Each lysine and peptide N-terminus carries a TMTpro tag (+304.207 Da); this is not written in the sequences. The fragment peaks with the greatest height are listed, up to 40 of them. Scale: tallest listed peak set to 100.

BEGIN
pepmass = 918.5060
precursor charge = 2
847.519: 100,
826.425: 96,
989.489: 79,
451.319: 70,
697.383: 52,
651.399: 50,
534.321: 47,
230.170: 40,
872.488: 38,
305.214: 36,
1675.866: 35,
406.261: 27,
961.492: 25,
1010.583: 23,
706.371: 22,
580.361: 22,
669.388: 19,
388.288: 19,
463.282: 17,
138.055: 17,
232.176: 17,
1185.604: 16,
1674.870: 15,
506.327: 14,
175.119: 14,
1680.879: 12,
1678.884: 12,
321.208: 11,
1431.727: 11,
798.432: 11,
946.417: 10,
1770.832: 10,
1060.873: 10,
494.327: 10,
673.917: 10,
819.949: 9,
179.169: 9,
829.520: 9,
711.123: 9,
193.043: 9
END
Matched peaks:
451.319  y1 +K
580.361  y2 +E
651.399  y3 +A
847.519  y5 +PV
1010.583  y6 +Y
406.261  b1 +T
463.282  b2 +G
534.321  b3 +A
697.383  b4 +Y
826.425  b5 +E
989.489  b6 +Y
1185.604  b8 +PV
506.327  a3
669.388  a4
798.432  a5
961.492  a6
305.214  whole tag
Peptide matches:
  TGAYEYPVAEK, probability 0.99
Molecular formula: C72[13C]14H132N14[15N]4O25
Precursor mass error: +0.7 ppm
Protein match: Gap junction alpha-5 protein (Gja5, Q01231)
Residues: 120-130
Taxon: Mus musculus
Observed mass: 1834.997 Da

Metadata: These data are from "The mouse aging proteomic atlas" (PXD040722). The analysed material came from Mus musculus. Sample conditions: strain: C57BL/6J; genotype: wild type; mixed in run: ages 6, 15, 24 and 30 months. The protein sample was treated with trypsin for digestion. Tandem mass spectra were obtained on Orbitrap Fusion Lumos.